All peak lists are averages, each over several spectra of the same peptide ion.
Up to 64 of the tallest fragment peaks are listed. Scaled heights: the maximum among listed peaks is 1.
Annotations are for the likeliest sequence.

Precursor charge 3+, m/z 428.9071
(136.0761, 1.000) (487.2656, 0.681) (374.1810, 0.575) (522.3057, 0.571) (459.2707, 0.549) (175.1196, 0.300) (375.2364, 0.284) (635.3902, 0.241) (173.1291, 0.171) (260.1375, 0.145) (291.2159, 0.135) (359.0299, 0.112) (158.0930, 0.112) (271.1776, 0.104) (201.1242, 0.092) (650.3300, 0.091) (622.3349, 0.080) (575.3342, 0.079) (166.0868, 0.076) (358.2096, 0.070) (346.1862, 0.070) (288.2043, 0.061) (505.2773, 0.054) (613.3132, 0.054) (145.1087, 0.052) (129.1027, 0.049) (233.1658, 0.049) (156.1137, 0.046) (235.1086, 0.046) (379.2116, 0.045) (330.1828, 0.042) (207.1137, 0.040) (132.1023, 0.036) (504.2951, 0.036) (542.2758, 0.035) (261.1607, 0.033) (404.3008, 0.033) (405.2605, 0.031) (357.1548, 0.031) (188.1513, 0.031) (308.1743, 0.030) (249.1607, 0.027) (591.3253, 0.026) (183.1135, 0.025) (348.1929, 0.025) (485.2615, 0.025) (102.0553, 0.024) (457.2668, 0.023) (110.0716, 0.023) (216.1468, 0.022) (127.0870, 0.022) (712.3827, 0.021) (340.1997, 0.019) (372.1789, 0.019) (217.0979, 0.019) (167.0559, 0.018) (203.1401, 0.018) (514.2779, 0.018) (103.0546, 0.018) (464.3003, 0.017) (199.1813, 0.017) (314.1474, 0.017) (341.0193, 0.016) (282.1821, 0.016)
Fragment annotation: y1 = 175.1196 | y2 = 288.2043 | y3 = 375.2364 | y4 = 522.3057 | y5 = 635.3902 | b1 = 260.1375 | b2 = 374.1810 | b3 = 487.2656 | b4 = 650.3300 | y1-17 = 158.0930 | y2-17 = 271.1776 | y3-17 = 358.2096 | y4-18 = 504.2951 | y4-17 = 505.2773 | b2-17 = 357.1548 | a2 = 346.1862 | a3 = 459.2707 | a4 = 622.3349 | internal SL-28 = 173.1291 | internal SL-18 = 183.1135 | internal SL = 201.1242 | internal FS-28 = 207.1137 | internal FS-18 = 217.0979 | internal IF-28 = 233.1658 | internal FS = 235.1086 | internal IF = 261.1607 | internal IFS-18 = 330.1828 | internal IFS = 348.1929 | Y immonium = 136.0761 | tag ion = 145.1087
ID: [iTRAQ4plex]-DNLYIFSLR, near certain, 99%
Mods: an iTRAQ 4-plex tag on the N-terminus
Matched intensity: 83%
Order not fixed by the main ion series: none

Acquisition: Origin (species): Plasmodium falciparum. Note that fragmentation was by HCD.